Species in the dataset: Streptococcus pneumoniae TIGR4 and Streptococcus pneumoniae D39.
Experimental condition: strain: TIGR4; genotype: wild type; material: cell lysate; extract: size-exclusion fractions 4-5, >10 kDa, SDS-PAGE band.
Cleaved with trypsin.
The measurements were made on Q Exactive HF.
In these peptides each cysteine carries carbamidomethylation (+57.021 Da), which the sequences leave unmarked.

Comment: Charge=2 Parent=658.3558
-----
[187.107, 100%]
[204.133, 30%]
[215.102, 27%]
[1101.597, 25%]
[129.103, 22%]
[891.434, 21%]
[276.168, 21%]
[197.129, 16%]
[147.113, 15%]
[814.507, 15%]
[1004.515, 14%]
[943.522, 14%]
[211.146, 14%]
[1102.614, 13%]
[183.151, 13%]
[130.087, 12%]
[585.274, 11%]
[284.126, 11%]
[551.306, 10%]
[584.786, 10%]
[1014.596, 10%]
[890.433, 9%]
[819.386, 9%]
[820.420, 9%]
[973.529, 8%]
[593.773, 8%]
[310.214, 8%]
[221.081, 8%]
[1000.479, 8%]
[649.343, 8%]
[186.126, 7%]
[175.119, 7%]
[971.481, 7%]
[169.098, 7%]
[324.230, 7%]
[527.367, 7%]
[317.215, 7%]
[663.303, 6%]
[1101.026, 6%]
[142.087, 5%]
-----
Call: DVSAEMRPIIGK, 99%
Share of listed intensity explained: 54%; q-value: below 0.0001; From protein: Phenylalanine--tRNA ligase alpha subunit (pheS, Q04LU1); Position in protein: 53-64; Protein's organism: Streptococcus pneumoniae; Measured neutral mass: 1314.697 Da; Order taken from the database: D1-V2, M6-I9
Peak annotations:
  129.103 y(1)-H2O
  130.087 y(1)-NH3
  147.113 y(1)
  187.107 a(2)
  204.133 y(2)
  215.102 b(2)
  284.126 b(3)-H2O
  317.215 y(3)
  551.306 y(10)^2+
  649.343 precursor-H2O^2+
  814.507 y(7)
  943.522 y(8)
  1014.596 y(9)
  1101.597 y(10)